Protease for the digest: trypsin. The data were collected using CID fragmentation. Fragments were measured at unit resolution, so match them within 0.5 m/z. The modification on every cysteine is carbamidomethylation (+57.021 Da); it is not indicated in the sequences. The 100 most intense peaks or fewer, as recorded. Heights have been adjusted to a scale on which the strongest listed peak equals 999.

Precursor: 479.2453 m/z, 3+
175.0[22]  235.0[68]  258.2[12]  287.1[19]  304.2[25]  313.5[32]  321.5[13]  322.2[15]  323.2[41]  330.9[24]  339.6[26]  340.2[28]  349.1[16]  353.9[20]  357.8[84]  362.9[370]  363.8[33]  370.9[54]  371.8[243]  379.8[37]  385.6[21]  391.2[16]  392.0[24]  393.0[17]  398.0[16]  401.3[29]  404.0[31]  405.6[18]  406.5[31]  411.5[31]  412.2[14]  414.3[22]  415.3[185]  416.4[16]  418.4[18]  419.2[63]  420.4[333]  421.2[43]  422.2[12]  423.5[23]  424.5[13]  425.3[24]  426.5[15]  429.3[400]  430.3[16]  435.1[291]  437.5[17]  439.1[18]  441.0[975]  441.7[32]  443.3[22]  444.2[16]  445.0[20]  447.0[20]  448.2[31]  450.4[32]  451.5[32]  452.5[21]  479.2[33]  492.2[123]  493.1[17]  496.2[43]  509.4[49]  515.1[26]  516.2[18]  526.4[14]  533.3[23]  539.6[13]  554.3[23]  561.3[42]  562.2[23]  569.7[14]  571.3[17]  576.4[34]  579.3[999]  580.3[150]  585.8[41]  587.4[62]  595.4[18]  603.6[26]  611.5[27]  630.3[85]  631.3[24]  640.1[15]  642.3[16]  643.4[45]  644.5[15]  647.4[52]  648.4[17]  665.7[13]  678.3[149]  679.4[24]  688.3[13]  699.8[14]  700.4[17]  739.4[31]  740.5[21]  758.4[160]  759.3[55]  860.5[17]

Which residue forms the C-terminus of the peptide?
Arginine, written R.

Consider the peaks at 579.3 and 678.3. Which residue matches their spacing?
Peak-to-peak difference 99.0; matches valine (V), residue mass 99.1.

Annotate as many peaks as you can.
y1 175.0 | y4 492.2 | y5 579.3 | y6 678.3 | y9^2 509.4 | y10^2 587.4 | y11^3 441.0 | b3 419.2 | b5 630.3 | b6 758.4 | b6^2 379.8 | b7^2 429.3 | y5-18 561.3 | y11-18^3 435.1 | b7-18^2 420.4 | y4 13C 493.1 | y5 13C 580.3 | y6 13C 679.4 | b6 13C 759.3

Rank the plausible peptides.
DFRPNKVSETSR 99%

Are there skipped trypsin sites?
The chain stayed uncut after K6, which makes 1.

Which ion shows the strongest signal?
For m/z 579.3, the assignment is y5: the last 5 residues (SETSR), charge 1+.

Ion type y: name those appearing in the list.
y1, y4, y5, y6, y9, y10 and y11.